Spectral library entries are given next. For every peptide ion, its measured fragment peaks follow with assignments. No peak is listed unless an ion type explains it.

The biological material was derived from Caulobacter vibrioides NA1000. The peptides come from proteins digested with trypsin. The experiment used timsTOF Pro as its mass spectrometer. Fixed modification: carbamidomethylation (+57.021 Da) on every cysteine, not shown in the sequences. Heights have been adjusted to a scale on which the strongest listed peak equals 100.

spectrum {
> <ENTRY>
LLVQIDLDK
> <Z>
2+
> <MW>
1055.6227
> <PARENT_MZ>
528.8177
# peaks
357.179 ... 9 <QID internal>
375.220 ... 6 <y3>
490.248 ... 7 <y4>
603.338 ... 56 <y5>
714.361 ... 28 <y6-17>
731.399 ... 100 <y6>
830.465 ... 91 <y7>
943.544 ... 14 <y8>
}
How sure: very high, 99%

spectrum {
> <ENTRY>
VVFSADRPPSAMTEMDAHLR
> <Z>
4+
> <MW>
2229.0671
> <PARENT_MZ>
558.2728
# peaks
282.143 ... 5 <PPS internal>
346.211 ... 5 <b3>
371.685 ... 8 <y6^2+>
408.239 ... 12 <y3-17>
415.234 ... 6 <b4-18>
425.263 ... 16 <y3>
427.699 ... 7 <y7-17^2+>
479.274 ... 9 <y4-17>
496.299 ... 59 <y4>
537.931 ... 9 <y14^3+>
611.327 ... 73 <y5>
628.962 ... 6 <y17^3+>
742.364 ... 86 <y6>
871.410 ... 54 <y7>
942.940 ... 100 <y17^2+>
972.457 ... 49 <y8>
1455.673 ... 26 <y13>
1611.780 ... 16 <y14>
1726.798 ... 18 <y15>
1779.819 ... 14 <y16-18>
1797.840 ... 59 <y16>
1866.862 ... 15 <y17-18>
}
How sure: very high, 99%